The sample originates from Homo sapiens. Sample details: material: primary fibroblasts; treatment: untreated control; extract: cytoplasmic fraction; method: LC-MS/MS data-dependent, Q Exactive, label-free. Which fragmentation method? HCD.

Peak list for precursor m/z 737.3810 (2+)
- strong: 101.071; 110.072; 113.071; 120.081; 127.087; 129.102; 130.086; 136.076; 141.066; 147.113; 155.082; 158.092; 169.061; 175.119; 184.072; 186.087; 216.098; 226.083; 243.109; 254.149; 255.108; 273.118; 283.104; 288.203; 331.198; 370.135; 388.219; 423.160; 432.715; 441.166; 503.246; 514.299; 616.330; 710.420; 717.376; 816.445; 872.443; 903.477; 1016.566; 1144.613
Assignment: NAGSGALSVTIDGPSK
Conf.: very strong
Could also be: none close
Monoisotopic mass: 1472.7471 Da; Mass error: +0.2 ppm; Intensity explained: 71%; Bonds covered: 12 of 15; Source protein: Filamin-C (FLNC, Q14315); Location: 2532-2547; Species: Homo sapiens; Precursor neutral mass: 1472.747 Da; Stretches of unproven order: N1-A2, G5-A6, P14-S15
Ion assignments: 388.219 [y4]; 129.102 [y1-H2O]; 186.087 [b2]; 158.092 [a2]; 903.477 [y9]; 717.376 [y7]; 503.246 [y5]; 1016.566 [y10]; 147.113 [y1]; 816.445 [y8]; 169.061 [b2-NH3]; 331.198 [y3]; 155.082 [internal GP]; 616.330 [y6]; 243.109 [b3]; 127.087 [internal GP-CO]; 130.086 [y1-NH3]; 273.118 [internal AGSG]; 216.098 [internal AGS]; 226.083 [b3-NH3]; 1144.613 [y12]; 370.135 [b5-NH3]